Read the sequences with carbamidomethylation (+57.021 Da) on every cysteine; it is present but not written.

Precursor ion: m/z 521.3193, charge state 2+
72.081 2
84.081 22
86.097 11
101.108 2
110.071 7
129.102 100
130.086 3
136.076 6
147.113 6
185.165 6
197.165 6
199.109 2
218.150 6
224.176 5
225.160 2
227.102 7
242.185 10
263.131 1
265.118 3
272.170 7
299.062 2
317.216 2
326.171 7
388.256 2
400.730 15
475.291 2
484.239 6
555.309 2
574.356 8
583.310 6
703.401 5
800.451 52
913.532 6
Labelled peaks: immonium V 72.081, immonium K-NH3 84.081, immonium L/I 86.097, a1 101.108, y1-H2O 129.102, y1-NH3 130.086, y1 147.113, internal PE-CO 199.109, y2 218.150, b2-H2O 224.176, b2-NH3 225.160, internal PE 227.102, b2 242.185, y3 317.216, internal PEV 326.171, y4 388.256, y8++ 400.730, y5 475.291, internal PEVSA 484.239, y6 574.356, internal PEVSAV 583.310, y7 703.401, y8 800.451, y9 913.532
Call: KLPEVSAVAK - 99%
Calculated monoisotopic mass: 1040.6230 Da | Bonds covered: 9 of 9 | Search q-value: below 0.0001 | Neutral mass: 1040.624 Da

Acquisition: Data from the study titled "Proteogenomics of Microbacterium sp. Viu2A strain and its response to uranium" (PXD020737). Sample origin: Microbacterium sp. Conditions of this sample: strain: Viu2A. Enzymatic digestion was performed using trypsin. Mass spectrometer used: Q Exactive HF.